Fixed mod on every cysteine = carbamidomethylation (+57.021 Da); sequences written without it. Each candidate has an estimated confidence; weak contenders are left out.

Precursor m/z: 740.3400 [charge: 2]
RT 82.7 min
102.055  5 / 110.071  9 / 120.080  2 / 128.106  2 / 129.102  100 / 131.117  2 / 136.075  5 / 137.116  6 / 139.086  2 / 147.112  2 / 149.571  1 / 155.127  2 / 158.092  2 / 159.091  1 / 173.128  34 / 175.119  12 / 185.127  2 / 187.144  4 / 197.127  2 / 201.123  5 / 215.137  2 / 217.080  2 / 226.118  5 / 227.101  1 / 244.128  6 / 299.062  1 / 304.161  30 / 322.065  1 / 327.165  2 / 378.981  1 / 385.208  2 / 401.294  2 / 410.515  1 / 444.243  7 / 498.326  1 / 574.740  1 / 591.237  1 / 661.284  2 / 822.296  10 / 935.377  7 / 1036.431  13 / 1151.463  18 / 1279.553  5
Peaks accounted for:
175.119  y1
304.161  y2
822.296  y6
935.377  y7
1036.431  y8
1151.463  y9
1279.553  y10
201.123  b2
444.243  b4
158.092  y1-NH3
173.128  a2
187.144  int(TI-CO)
197.127  int(TI-H2O)
215.137  int(TI)
217.080  int(DT)
244.128  int(KD)
102.055  imm(E)
Possible sequences:
#1 SIKDTICNQ[Deamidated]DER, 0.50
#2 SIKDTICN[Deamidated]QDER, 0.45
The peaks do not settle the modification site.
Protein match: Coronin-1C (CORO1C, Q9ULV4)
Protein positions: 450-461
Precursor neutral mass: 1478.665 Da

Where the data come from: Organism: Homo sapiens. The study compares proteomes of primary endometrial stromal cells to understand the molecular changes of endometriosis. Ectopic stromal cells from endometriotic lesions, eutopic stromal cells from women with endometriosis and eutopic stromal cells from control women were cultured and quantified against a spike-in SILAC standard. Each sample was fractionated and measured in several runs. Sample details: method: SILAC spike-in standard, Q Exactive LC-MS/MS. Digest: trypsin. Fragmentation method: HCD.